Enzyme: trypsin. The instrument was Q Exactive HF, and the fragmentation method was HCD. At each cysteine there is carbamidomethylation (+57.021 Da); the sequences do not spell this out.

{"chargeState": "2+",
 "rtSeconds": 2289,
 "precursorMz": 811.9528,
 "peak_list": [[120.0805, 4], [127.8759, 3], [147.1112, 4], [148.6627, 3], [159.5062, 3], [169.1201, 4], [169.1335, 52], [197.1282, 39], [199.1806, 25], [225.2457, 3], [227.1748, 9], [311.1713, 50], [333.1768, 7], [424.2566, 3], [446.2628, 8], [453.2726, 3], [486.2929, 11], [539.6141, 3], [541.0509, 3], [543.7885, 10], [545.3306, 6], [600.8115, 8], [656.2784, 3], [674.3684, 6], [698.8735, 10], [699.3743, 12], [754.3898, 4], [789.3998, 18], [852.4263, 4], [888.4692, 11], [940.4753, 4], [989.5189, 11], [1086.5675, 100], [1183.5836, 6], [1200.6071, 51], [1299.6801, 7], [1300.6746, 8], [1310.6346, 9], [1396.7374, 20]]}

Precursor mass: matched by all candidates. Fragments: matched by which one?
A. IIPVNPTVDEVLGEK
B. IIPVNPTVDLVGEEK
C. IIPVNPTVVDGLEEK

A, i.e. IIPVNPTVDEVLGEK.

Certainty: secure
Ion assignments:
- 1086.5675: y10
- 169.1335: int(PV-CO)
- 1200.6071: y11
- 311.1713: int(PVN)
- 197.1282: int(PV)
- 199.1806: a2
- 1396.7374: y13
- 789.3998: y7
- 699.3743: y13++ M+1
- 888.4692: y8
- 989.5189: y9
- 543.7885: y10++
- 698.8735: y13++
- 227.1748: b2
- 1300.6746: y12 M+1
- 600.8115: y11++
- 446.2628: y4
- 1299.6801: y12
- 333.1768: y3
- 1183.5836: y11-NH3
- 674.3684: y6
- 545.3306: y5
- 147.1112: y1
- 424.2566: int(IPVN)